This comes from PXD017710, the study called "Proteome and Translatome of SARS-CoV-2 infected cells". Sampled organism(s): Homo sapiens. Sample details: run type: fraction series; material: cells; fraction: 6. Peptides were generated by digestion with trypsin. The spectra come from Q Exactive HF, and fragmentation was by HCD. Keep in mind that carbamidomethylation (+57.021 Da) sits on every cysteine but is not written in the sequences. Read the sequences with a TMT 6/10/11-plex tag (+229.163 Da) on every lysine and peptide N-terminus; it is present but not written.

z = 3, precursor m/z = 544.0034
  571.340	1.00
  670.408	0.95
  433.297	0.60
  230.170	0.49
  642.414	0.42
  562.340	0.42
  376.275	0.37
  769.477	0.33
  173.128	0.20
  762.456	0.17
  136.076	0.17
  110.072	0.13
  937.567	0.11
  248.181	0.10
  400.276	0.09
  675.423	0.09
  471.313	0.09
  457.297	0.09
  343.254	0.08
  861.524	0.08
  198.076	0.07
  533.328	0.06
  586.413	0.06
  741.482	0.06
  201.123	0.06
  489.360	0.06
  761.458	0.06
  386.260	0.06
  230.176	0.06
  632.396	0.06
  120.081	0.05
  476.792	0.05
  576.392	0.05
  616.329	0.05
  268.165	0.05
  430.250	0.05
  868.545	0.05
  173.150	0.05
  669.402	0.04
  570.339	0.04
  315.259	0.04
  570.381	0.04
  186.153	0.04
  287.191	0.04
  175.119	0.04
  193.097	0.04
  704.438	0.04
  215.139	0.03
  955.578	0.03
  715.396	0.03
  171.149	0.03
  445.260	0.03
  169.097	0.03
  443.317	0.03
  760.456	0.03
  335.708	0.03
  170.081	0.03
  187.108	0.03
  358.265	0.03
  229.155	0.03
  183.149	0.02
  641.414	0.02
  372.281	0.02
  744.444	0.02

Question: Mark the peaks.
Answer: {"y1 +K": 376.275, "y2 +G": 433.297, "y3 +E": 562.340, "y4 +L": 675.423, "y5 +S": 762.456, "y6 +V": 861.524, "b1 +L": 343.254, "b2 +G": 400.276, "b3 +G": 457.297, "b4 +N": 571.340, "b5 +V": 670.408, "b6 +V": 769.477, "b7 +V": 868.545, "b8 +S": 955.578, "y1-H2O": 358.265, "y5-H2O": 744.444, "b8-H2O": 937.567, "a1": 315.259, "a2": 372.281, "a5": 642.414, "a6": 741.482, "internal-VS-H2O": 169.097, "internal-SL-CO": 173.128, "internal-VS": 187.108, "internal-SL": 201.123, "tag ion": 230.170}

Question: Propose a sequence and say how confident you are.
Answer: LGGNVVVSLEGK
How sure: 99%

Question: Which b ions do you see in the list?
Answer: b1, b2, b3, b4, b5, b6, b7 and b8.

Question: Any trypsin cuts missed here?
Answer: None were missed.